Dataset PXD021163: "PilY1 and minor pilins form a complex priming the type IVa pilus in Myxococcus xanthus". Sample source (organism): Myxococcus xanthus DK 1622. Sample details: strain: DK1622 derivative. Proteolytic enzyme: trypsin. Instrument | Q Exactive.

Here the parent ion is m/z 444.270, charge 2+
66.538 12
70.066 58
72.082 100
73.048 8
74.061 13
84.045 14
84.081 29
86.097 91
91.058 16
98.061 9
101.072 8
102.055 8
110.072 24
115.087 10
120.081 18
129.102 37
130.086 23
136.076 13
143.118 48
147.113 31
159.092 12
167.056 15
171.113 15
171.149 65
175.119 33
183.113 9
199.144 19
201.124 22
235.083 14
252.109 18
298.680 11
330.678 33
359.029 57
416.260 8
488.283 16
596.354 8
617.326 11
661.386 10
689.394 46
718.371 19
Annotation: 175.119 [y1 +R] | 689.394 [y7] | 199.144 [b2 +VV] | 171.149 [a2] | 72.082 [imm V] | 74.061 [imm T] | 86.097 [imm L/I]
Rank 1: VVGTLSVGR, probability 50%
Neutral mass: 886.525 Da